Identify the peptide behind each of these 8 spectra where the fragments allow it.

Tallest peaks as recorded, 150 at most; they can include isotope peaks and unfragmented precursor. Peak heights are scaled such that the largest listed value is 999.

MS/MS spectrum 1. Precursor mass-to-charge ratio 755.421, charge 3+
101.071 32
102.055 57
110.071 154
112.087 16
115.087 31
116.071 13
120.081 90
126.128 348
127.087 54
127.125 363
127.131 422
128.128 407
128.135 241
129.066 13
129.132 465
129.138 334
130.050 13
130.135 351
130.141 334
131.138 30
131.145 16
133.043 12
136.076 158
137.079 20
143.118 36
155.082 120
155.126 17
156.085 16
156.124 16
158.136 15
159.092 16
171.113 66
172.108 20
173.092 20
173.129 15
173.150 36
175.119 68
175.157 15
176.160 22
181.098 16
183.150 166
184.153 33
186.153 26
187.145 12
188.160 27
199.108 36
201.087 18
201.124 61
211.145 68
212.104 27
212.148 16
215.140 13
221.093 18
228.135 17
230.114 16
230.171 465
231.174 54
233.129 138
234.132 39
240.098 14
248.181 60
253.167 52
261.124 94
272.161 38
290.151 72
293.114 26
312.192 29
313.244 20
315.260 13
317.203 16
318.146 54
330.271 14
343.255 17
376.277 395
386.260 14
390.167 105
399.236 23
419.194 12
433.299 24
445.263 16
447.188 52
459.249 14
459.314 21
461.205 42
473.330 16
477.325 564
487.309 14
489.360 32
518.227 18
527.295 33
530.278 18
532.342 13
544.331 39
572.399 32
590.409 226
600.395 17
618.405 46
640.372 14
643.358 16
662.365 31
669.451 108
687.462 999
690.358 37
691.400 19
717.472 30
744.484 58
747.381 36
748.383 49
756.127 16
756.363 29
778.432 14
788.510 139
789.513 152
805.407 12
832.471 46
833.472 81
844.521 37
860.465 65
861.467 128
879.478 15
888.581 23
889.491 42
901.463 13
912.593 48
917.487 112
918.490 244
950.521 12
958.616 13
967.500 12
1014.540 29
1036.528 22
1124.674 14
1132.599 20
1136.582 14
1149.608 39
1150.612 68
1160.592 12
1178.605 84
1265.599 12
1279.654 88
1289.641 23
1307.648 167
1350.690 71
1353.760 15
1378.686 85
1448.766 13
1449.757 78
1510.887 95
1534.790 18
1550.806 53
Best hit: LREQYGLGPYEAVTPLTK(tmt) [confident]
Calculated monoisotopic mass: 2263.2415 Da | Bond coverage: 14 of 17 | Precursor neutral mass: 2263.241 Da
What each peak is: 101.071 = imm(Q), 102.055 = imm(E), 112.087 = imm(R-NH3), 126.128 = reporter ion, 127.087 = GP-CO internal, 127.125 = reporter ion, 127.131 = reporter ion, 128.128 = reporter ion, 128.135 = reporter ion, 129.132 = reporter ion, 129.138 = reporter ion, 130.135 = reporter ion, 130.141 = reporter ion, 131.138 = reporter ion, 131.145 = reporter ion, 136.076 = imm(Y), 137.079 = imm(Y) 13C, 143.118 = GL-CO internal, 155.082 = GP internal, 156.085 = GP internal 13C, 171.113 = GL internal, 173.092 = EA-CO internal, 173.129 = VT-CO internal, 181.098 = TP-H2O internal, 183.150 = PL-CO internal, 184.153 = PL-CO internal 13C, 187.145 = LT-CO internal, 199.108 = TP internal, 201.087 = EA internal, 201.124 = VT internal, 211.145 = PL internal, 212.148 = PL internal 13C, 215.140 = LT internal, 221.093 = YG internal, 228.135 = GLG internal, 230.171 = whole tag, 231.174 = whole tag 13C, 233.129 = PY-CO internal, 234.132 = PY-CO internal 13C, 253.167 = b_2-NH3, 261.124 = PY internal, 272.161 = AVT internal, 293.114 = YE internal, 312.192 = TPL internal, 318.146 = GPY internal, 376.277 = y_1, 390.167 = PYE internal, 399.236 = b_3, 447.188 = GPYE internal, 459.249 = b_8²⁺, 459.314 = y_2-H2O, 461.205 = PYEA internal, 477.325 = y_2, 527.295 = b_4, 544.331 = y_8²⁺, 572.399 = y_3-H2O, 590.409 = y_3, 662.365 = a_5, 669.451 = y_4-H2O, 687.462 = y_4, 690.358 = b_5, 747.381 = b_6, 788.510 = y_5, 832.471 = a_7, 860.465 = b_7, 889.491 = a_8, 917.487 = b_8, 958.616 = y_7, 1014.540 = b_9

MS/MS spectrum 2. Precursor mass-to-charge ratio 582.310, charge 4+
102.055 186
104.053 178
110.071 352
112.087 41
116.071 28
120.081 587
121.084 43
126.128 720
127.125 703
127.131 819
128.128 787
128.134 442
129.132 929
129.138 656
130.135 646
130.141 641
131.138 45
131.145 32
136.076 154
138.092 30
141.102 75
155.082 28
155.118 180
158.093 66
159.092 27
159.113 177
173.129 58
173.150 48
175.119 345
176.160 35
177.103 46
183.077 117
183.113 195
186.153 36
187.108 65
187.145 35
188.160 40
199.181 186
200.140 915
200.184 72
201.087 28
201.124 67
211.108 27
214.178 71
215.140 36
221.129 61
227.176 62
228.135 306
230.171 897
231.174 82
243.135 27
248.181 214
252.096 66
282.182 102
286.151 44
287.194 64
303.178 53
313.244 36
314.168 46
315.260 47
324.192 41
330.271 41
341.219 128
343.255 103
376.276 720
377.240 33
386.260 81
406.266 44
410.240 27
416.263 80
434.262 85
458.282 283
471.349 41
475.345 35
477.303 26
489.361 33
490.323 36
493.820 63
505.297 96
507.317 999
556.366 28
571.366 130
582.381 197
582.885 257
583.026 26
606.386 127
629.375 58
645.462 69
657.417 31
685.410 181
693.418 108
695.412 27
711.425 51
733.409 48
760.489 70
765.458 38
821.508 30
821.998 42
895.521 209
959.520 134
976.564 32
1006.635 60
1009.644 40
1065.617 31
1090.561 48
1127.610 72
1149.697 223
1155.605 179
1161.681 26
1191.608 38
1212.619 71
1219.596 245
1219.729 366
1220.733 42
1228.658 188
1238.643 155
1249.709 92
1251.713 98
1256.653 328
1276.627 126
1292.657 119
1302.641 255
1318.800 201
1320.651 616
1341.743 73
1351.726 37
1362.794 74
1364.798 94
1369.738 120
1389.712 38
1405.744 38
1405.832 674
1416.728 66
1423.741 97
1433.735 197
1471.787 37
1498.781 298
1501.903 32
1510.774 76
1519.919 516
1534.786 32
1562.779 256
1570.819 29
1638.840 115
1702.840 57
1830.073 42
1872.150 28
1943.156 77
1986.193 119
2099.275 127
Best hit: (tmt)-TIRPM(ox)DMETIEASVMK(tmt) [probable]
Calculated monoisotopic mass: 2325.2148 Da | Bond coverage: 10 of 15 | Precursor neutral mass: 2325.211 Da
What each peak is: 102.055 = imm(E), 104.053 = imm(M), 112.087 = imm(R-NH3), 126.128 = reporter ion, 127.125 = reporter ion, 127.131 = reporter ion, 128.128 = reporter ion, 128.134 = reporter ion, 129.132 = reporter ion, 129.138 = reporter ion, 130.135 = reporter ion, 130.141 = reporter ion, 131.138 = reporter ion, 131.145 = reporter ion, 230.171 = whole tag, 231.174 = whole tag 13C, 376.276 = y_1, 507.317 = y_2, 606.386 = y_3, 693.418 = y_4, 895.521 = b_6-CH4SO, 959.520 = b_6, 1090.561 = b_7, 1155.605 = b_8-CH4SO, 1191.608 = a_8, 1219.596 = b_8, 1256.653 = b_9-CH4SO, 1292.657 = a_9, 1302.641 = b_9-H2O, 1320.651 = b_9, 1369.738 = b_10-CH4SO, 1405.744 = a_10, 1433.735 = b_10, 1498.781 = b_11-CH4SO, 1534.786 = a_11, 1562.779 = b_11, 1702.840 = b_13-H2O

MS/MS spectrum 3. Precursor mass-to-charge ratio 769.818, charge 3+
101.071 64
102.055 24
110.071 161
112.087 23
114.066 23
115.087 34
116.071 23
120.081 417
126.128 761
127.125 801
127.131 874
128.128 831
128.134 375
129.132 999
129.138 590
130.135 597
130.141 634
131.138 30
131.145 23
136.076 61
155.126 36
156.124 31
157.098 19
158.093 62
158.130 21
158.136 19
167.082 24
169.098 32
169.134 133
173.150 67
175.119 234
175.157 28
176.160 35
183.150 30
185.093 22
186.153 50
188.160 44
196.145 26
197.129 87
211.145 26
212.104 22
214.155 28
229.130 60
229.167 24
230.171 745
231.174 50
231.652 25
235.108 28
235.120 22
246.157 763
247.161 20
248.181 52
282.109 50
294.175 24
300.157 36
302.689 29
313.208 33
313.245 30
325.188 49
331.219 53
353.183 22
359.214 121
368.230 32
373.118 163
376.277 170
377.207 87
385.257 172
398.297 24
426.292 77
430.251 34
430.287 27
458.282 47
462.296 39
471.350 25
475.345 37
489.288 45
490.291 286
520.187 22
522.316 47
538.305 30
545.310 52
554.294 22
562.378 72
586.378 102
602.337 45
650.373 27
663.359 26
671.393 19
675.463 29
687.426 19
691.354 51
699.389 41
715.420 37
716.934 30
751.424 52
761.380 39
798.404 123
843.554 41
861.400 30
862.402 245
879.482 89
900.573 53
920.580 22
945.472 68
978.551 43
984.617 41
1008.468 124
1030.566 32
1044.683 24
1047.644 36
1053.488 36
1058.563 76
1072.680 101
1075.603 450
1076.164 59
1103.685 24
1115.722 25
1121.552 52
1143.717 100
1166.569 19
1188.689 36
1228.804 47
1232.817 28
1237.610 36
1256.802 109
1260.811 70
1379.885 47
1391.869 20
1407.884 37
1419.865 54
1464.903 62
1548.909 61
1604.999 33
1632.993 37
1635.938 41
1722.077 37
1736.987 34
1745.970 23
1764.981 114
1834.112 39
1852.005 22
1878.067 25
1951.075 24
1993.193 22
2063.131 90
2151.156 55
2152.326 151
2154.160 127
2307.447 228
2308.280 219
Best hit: LK(tmt)DLFGK(tmt)FGPALSVK(tmt) [probable]
Calculated monoisotopic mass: 2306.4335 Da | Bond coverage: 9 of 14 | Precursor neutral mass: 2306.432 Da
What each peak is: 120.081 = imm(F), 126.128 = reporter ion, 127.125 = reporter ion, 127.131 = reporter ion, 128.128 = reporter ion, 128.134 = reporter ion, 129.132 = reporter ion, 129.138 = reporter ion, 130.135 = reporter ion, 130.141 = reporter ion, 131.138 = reporter ion, 131.145 = reporter ion, 230.171 = whole tag, 231.174 = whole tag 13C, 376.277 = y_1, 471.350 = b_2, 475.345 = y_2, 562.378 = y_3, 586.378 = b_3, 675.463 = y_4, 843.554 = y_6, 900.573 = y_7, 1047.644 = y_8, 1232.817 = a_7, 1260.811 = b_7, 1379.885 = a_8, 1407.884 = b_8, 1464.903 = b_9, 1604.999 = a_11, 1632.993 = b_11, 1722.077 = y_12, 2307.447 = prec

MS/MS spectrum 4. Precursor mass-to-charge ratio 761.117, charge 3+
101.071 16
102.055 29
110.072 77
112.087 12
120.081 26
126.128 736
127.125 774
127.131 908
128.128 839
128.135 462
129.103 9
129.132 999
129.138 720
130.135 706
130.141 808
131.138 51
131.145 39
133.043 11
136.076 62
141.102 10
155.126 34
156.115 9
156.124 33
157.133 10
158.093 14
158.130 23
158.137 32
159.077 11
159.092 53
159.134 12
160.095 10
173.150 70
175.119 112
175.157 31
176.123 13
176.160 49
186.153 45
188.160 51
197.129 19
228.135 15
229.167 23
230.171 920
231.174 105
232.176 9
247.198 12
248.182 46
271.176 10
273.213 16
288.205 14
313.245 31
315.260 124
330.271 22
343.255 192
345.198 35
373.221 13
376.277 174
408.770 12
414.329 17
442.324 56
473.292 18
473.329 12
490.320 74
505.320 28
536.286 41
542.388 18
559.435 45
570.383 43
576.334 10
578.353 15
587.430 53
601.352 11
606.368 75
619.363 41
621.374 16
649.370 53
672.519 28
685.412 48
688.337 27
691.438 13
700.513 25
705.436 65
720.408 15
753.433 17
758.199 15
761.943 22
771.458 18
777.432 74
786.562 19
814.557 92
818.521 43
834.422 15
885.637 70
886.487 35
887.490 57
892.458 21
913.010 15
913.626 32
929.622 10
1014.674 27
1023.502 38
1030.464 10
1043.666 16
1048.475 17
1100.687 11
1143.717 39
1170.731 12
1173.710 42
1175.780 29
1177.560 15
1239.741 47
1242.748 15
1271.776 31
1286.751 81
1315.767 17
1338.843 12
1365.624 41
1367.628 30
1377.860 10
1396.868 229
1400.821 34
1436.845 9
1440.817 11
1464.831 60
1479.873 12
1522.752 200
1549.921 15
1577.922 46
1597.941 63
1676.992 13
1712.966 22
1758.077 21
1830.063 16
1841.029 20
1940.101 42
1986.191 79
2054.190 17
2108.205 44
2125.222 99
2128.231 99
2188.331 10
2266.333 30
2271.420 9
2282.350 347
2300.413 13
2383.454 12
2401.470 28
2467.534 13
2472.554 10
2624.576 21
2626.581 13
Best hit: (tmt)-IVQNSN(deam)GYK(tmt)IVTEK(tmt) [likely]; alternatively (tmt)-IVQN(deam)SNGYK(tmt)IVTEK(tmt) [unlikely]
Precursor neutral mass: 2280.329 Da
What each peak is for the first candidate: 101.071 = imm(Q), 102.055 = imm(E), 126.128 = reporter ion, 127.125 = reporter ion, 127.131 = reporter ion, 128.128 = reporter ion, 128.135 = reporter ion, 129.132 = reporter ion, 129.138 = reporter ion, 130.135 = reporter ion, 130.141 = reporter ion, 131.138 = reporter ion, 131.145 = reporter ion, 136.076 = imm(Y), 230.171 = whole tag, 231.174 = whole tag 13C, 232.176 = whole tag 13C2, 315.260 = a_1, 343.255 = b_1, 376.277 = y_1, 414.329 = a_2, 442.324 = b_2, 505.320 = y_2, 542.388 = a_3, 570.383 = b_3, 606.368 = y_3, 705.436 = y_4, 771.458 = b_5, 818.521 = y_5, 886.487 = b_6, 1175.780 = y_6, 1338.843 = y_7, 1377.860 = y_8-H2O

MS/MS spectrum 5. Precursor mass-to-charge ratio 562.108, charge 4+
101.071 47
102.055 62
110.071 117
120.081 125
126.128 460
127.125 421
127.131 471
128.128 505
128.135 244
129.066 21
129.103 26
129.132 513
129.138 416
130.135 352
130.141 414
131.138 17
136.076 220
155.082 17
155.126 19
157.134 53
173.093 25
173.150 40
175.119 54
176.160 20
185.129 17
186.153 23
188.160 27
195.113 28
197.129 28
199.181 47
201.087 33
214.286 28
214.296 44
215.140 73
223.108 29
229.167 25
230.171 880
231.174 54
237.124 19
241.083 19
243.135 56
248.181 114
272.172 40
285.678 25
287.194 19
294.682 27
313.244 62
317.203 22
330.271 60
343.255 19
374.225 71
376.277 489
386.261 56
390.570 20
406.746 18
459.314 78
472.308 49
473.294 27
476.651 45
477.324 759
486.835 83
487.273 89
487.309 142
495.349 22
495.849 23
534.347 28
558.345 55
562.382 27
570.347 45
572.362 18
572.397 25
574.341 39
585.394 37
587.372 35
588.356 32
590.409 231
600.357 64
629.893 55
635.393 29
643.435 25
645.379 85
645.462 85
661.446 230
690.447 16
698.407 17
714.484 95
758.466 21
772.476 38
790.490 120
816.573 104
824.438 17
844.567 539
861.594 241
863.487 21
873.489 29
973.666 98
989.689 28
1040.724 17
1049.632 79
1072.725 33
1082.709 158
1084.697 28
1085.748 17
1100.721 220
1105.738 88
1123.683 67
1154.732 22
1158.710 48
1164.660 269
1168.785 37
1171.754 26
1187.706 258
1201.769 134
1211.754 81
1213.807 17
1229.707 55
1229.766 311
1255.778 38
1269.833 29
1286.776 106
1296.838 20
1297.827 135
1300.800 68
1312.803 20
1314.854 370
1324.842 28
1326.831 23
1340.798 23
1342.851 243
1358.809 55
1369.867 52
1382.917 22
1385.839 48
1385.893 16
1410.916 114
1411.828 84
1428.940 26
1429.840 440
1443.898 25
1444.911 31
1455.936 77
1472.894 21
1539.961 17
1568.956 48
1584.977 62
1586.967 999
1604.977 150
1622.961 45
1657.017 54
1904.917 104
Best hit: SGLK(tmt)K(tmt)QELLEALTK(tmt) [confident]
Calculated monoisotopic mass: 2244.4026 Da | Bond coverage: 9 of 13 | Precursor neutral mass: 2244.403 Da
What each peak is: 101.071 = imm(Q), 102.055 = imm(E), 126.128 = reporter ion, 127.125 = reporter ion, 127.131 = reporter ion, 128.128 = reporter ion, 128.135 = reporter ion, 129.132 = reporter ion, 129.138 = reporter ion, 130.135 = reporter ion, 130.141 = reporter ion, 131.138 = reporter ion, 230.171 = whole tag, 231.174 = whole tag 13C, 287.194 = y_3-NH3²⁺, 376.277 = y_1, 459.314 = y_2-H2O, 477.324 = y_2, 486.835 = b_5²⁺, 572.397 = y_3-H2O, 590.409 = y_3, 643.435 = y_4-H2O, 661.446 = y_4, 772.476 = y_5-H2O, 790.490 = y_5, 1072.725 = a_6, 1082.709 = b_6-H2O, 1100.721 = b_6, 1201.769 = a_7, 1211.754 = b_7-H2O, 1229.766 = b_7, 1314.854 = a_8, 1324.842 = b_8-H2O, 1342.851 = b_8, 1455.936 = b_9, 1584.977 = b_10

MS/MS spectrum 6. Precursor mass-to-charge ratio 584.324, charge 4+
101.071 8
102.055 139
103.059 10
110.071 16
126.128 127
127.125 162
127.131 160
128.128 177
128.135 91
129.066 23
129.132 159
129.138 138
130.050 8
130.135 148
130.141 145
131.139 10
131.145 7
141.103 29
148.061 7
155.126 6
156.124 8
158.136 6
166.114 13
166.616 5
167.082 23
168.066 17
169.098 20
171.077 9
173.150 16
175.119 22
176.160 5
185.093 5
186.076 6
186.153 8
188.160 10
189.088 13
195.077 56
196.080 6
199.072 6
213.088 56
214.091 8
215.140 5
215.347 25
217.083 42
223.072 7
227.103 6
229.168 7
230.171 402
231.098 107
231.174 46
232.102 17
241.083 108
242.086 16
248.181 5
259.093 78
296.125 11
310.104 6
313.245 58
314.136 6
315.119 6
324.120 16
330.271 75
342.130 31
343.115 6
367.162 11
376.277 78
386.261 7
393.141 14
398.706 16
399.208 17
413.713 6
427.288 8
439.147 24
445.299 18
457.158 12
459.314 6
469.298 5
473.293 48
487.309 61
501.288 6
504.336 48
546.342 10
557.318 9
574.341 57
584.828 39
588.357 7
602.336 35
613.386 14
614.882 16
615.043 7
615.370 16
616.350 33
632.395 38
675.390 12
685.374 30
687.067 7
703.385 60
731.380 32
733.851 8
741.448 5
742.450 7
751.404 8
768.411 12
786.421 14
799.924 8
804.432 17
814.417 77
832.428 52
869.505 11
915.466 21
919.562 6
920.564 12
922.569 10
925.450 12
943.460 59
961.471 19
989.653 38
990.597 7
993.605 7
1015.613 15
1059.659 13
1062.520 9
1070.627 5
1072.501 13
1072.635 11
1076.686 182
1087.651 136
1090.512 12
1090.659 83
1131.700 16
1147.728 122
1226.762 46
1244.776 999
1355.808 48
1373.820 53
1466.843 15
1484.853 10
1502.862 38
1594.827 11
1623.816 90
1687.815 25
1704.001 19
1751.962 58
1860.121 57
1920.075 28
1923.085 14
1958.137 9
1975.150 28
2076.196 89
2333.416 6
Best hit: EETDK(tmt)EEPASK(tmt)QQK(tmt) [confident]
Calculated monoisotopic mass: 2333.2683 Da | Bond coverage: 12 of 13 | Precursor neutral mass: 2333.267 Da
What each peak is: 101.071 = imm(Q), 102.055 = a_1, 103.059 = a_1 13C, 126.128 = reporter ion, 127.125 = reporter ion, 127.131 = reporter ion, 128.128 = reporter ion, 128.135 = reporter ion, 129.132 = reporter ion, 129.138 = reporter ion, 130.135 = reporter ion, 130.141 = reporter ion, 131.139 = reporter ion, 131.145 = reporter ion, 141.103 = PA-CO internal, 169.098 = PA internal, 189.088 = TD-CO internal, 199.072 = TD-H2O internal, 217.083 = TD internal, 227.103 = EP internal, 230.171 = whole tag, 231.098 = a_2, 231.174 = whole tag 13C, 232.102 = a_2 13C, 241.083 = b_2-H2O, 242.086 = b_2-H2O 13C, 259.093 = b_2, 342.130 = b_3-H2O, 376.277 = y_1, 427.288 = SK(tmt)-H2O internal, 445.299 = SK(tmt) internal, 457.158 = b_4-H2O, 473.293 = DK(tmt) internal, 487.309 = y_2-NH3, 504.336 = y_2, 574.341 = TDK(tmt) internal, 602.336 = DK(tmt)E internal, 613.386 = PASK(tmt) internal, 615.370 = y_3-NH3, 616.350 = K(tmt)EE internal, 632.395 = y_3, 703.385 = ETDK(tmt) internal, 731.380 = DK(tmt)EE internal, 741.448 = PASK(tmt)Q internal, 804.432 = a_5, 814.417 = b_5-H2O, 832.428 = b_5, 869.505 = PASK(tmt)QQ internal, 943.460 = b_6-H2O, 961.471 = b_6, 989.653 = y_4, 1059.659 = y_5-NH3, 1062.520 = a_7, 1072.501 = b_7-H2O, 1076.686 = y_5, 1090.512 = b_7, 1147.728 = y_6, 1226.762 = y_7-H2O, 1244.776 = y_7, 1355.808 = y_8-H2O, 1373.820 = y_8, 1484.853 = y_9-H2O, 1502.862 = y_9, 1860.121 = y_10, 1958.137 = y_11-NH3, 1975.150 = y_11, 2076.196 = y_12

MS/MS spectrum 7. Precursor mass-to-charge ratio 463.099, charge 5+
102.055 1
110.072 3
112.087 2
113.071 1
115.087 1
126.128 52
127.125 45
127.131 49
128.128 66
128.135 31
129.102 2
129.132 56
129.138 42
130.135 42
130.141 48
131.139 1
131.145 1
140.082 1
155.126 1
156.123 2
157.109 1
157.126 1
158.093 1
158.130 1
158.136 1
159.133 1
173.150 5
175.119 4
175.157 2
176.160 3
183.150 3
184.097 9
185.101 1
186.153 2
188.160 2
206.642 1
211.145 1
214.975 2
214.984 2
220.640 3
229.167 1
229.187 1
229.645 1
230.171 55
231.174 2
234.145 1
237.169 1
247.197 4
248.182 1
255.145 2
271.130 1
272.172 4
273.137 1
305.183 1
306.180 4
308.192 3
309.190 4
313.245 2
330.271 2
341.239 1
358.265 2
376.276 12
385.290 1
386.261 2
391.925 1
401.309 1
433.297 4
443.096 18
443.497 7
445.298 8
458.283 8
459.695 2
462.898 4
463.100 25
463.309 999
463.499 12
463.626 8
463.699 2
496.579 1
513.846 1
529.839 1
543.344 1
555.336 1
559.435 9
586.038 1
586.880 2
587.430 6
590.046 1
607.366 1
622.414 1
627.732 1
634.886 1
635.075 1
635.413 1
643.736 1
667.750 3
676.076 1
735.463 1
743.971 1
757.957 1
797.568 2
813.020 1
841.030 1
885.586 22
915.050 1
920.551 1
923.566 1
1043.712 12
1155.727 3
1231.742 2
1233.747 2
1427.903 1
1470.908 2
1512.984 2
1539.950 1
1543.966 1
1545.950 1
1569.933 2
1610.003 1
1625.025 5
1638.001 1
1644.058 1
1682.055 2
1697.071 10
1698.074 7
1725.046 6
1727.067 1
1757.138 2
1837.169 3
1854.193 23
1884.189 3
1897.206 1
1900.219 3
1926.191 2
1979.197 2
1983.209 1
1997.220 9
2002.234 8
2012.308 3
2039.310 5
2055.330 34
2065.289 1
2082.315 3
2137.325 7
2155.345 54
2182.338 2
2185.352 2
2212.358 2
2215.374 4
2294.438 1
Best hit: (tmt)-K(succ)PLNK(tmt)EGK(tmt)K(tmt)PR [probable]
Calculated monoisotopic mass: 2310.4559 Da | Bond coverage: 7 of 10 | Precursor neutral mass: 2310.459 Da
What each peak is: 102.055 = imm(E), 112.087 = imm(R-NH3), 126.128 = reporter ion, 127.125 = reporter ion, 127.131 = reporter ion, 128.128 = reporter ion, 128.135 = reporter ion, 129.132 = reporter ion, 129.138 = reporter ion, 130.135 = reporter ion, 130.141 = reporter ion, 131.139 = reporter ion, 131.145 = reporter ion, 157.109 = y_1-H2O, 158.093 = y_1-NH3, 175.119 = y_1, 229.645 = b_1²⁺, 230.171 = whole tag, 231.174 = whole tag 13C, 255.145 = y_2-NH3, 272.172 = y_2, 458.283 = b_1, 459.695 = prec-NH3⁵⁺, 463.100 = prec⁵⁺, 513.846 = y_5-NH3²⁺, 555.336 = b_2, 586.880 = y_6²⁺, 634.886 = b_6²⁺, 1043.712 = y_5, 1155.727 = y_6-NH3, 1512.984 = y_7-NH3, 1644.058 = y_8, 1757.138 = y_9, 1837.169 = y_10-NH3, 1854.193 = y_10

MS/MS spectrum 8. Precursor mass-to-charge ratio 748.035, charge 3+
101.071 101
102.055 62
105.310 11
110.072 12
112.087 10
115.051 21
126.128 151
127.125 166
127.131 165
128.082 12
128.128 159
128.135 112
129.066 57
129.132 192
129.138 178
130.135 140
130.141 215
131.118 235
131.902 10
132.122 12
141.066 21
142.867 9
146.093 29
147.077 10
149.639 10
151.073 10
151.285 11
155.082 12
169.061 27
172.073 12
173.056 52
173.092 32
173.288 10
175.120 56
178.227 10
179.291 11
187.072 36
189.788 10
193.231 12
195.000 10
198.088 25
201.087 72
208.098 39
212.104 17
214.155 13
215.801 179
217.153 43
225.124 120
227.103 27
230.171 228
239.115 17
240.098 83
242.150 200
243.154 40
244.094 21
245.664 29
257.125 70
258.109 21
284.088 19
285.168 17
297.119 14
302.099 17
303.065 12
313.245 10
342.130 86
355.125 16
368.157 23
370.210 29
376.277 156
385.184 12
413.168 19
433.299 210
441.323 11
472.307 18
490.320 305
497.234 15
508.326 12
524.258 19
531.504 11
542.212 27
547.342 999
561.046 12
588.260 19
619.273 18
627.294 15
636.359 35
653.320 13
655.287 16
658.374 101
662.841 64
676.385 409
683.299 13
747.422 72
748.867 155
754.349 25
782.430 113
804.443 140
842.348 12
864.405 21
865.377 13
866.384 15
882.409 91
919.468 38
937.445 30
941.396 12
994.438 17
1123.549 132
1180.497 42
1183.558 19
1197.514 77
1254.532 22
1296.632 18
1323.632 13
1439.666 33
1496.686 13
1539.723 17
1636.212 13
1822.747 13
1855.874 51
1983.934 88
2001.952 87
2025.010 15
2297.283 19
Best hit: LQQQQRPEDAEDGAEGGGK(tmt) [confident]
Calculated monoisotopic mass: 2241.0825 Da | Bond coverage: 11 of 18 | Precursor neutral mass: 2241.083 Da
What each peak is: 101.071 = imm(Q), 102.055 = imm(E), 112.087 = imm(R-NH3), 115.051 = GG internal, 126.128 = reporter ion, 127.125 = reporter ion, 127.131 = reporter ion, 128.128 = reporter ion, 128.135 = reporter ion, 129.066 = GA internal, 129.132 = reporter ion, 129.138 = reporter ion, 130.135 = reporter ion, 130.141 = reporter ion, 172.073 = GGG internal, 173.056 = DG internal, 173.092 = AE-CO internal, 187.072 = DA internal, 201.087 = AE internal, 214.155 = a_2, 217.153 = y_2²⁺, 225.124 = b_2-NH3, 227.103 = PE internal, 230.171 = whole tag, 240.098 = GAE-H2O internal, 242.150 = b_2, 243.154 = b_2 13C, 244.094 = DGA internal, 245.664 = y_3²⁺, 257.125 = QQ internal, 258.109 = GAE internal, 284.088 = EDG-H2O internal, 285.168 = QR internal, 302.099 = EDG internal, 342.130 = PED internal, 370.210 = b_3, 376.277 = y_1, 385.184 = QQQ internal, 413.168 = PEDA internal, 433.299 = y_2, 472.307 = y_3-H2O, 490.320 = y_3, 542.212 = PEDAE internal, 547.342 = y_4, 653.320 = b_11-H2O²⁺, 658.374 = y_5-H2O, 676.385 = y_5, 782.430 = b_6, 804.443 = y_7, 864.405 = y_15-NH3²⁺, 919.468 = y_8, 1123.549 = b_9, 1323.632 = b_11, 1855.874 = y_16-NH3, 1983.934 = y_17-NH3

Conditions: Derived from Homo sapiens. The peptides come from proteins digested with trypsin. Analysis was carried out on Q Exactive HF-X. Fragment m/z values are singly charged equivalents where a charge could be assigned, and as recorded otherwise.